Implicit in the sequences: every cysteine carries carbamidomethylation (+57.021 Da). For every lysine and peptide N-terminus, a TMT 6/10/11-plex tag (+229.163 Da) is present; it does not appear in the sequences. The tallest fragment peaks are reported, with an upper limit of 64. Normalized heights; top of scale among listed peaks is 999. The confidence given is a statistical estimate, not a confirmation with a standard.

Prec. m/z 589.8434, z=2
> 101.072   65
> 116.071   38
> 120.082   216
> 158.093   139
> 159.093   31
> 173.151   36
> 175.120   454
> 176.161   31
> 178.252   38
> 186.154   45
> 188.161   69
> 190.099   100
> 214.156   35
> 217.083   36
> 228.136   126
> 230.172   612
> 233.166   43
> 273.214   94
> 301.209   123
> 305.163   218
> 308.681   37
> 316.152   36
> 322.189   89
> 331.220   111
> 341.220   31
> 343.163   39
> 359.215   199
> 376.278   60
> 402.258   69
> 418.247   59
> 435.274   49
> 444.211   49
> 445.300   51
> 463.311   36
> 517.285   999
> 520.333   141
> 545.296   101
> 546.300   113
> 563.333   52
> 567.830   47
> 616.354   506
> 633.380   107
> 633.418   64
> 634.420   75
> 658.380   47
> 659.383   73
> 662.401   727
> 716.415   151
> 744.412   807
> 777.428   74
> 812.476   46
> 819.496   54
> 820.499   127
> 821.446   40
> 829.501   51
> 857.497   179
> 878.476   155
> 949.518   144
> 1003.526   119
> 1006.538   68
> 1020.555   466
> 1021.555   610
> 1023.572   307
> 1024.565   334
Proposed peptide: ATDVQIFR, almost certain
Formula: C50[13C]4H88N13[15N]O15; Calculated mass: 1177.6658 Da; Cleavages seen: 7 of 7; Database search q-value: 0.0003; Protein match: Transcriptional regulator, AbrB family (Dhaf_0065, B8FY29); Protein positions: 58-65; Precursor neutral mass: 1177.672 Da; Termini: one end was not made by the enzyme
Peak annotations:
> 101.072   65 <immonium Q>
> 116.071   38 <n/a>
> 120.082   216 <immonium F>
> 158.093   139 <y1-NH3>
> 159.093   31 <n/a>
> 173.151   36 <n/a>
> 175.120   454 <y1>
> 176.161   31 <n/a>
> 178.252   38 <n/a>
> 186.154   45 <n/a>
> 188.161   69 <n/a>
> 190.099   100 <n/a>
> 214.156   35 <n/a>
> 217.083   36 <int TD>
> 228.136   126 <int VQ>
> 230.172   612 <tag ion>
> 233.166   43 <n/a>
> 273.214   94 <a1>
> 301.209   123 <b1>
> 305.163   218 <y2-NH3>
> 308.681   37 <n/a>
> 316.152   36 <int TDV>
> 322.189   89 <y2>
> 331.220   111 <n/a>
> 341.220   31 <int VQI>
> 343.163   39 <int DVQ>
> 359.215   199 <n/a>
> 376.278   60 <n/a>
> 402.258   69 <b2>
> 418.247   59 <y3-NH3>
> 435.274   49 <y3>
> 444.211   49 <int TDVQ>
> 445.300   51 <n/a>
> 463.311   36 <n/a>
> 517.285   999 <b3>
> 520.333   141 <n/a>
> 545.296   101 <n/a>
> 546.300   113 <n/a>
> 563.333   52 <y4>
> 567.830   47 <n/a>
> 616.354   506 <b4>
> 633.380   107 <n/a>
> 633.418   64 <n/a>
> 634.420   75 <n/a>
> 658.380   47 <n/a>
> 659.383   73 <n/a>
> 662.401   727 <y5>
> 716.415   151 <a5>
> 744.412   807 <b5>
> 777.428   74 <y6>
> 812.476   46 <n/a>
> 819.496   54 <n/a>
> 820.499   127 <n/a>
> 821.446   40 <n/a>
> 829.501   51 <a6>
> 857.497   179 <b6>
> 878.476   155 <y7>
> 949.518   144 <n/a>
> 1003.526   119 <n/a>
> 1006.538   68 <n/a>
> 1020.555   466 <n/a>
> 1021.555   610 <n/a>
> 1023.572   307 <n/a>
> 1024.565   334 <n/a>

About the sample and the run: Sample organism: Desulfitobacterium hafniense DCB-2. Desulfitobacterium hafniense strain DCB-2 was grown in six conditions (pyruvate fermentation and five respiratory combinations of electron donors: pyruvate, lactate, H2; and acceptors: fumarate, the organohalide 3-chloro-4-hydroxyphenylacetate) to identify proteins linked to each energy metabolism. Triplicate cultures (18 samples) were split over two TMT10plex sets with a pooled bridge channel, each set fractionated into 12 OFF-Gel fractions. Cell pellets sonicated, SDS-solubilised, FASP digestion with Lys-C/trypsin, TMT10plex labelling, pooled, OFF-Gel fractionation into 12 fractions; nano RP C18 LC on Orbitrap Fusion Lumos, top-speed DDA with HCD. Experimental condition: strain: DCB-2; material: cells; extract: OFF-Gel peptide fraction; fraction: 06. Proteins were digested with trypsin. Instrument: Orbitrap Fusion Lumos (fragmentation by HCD).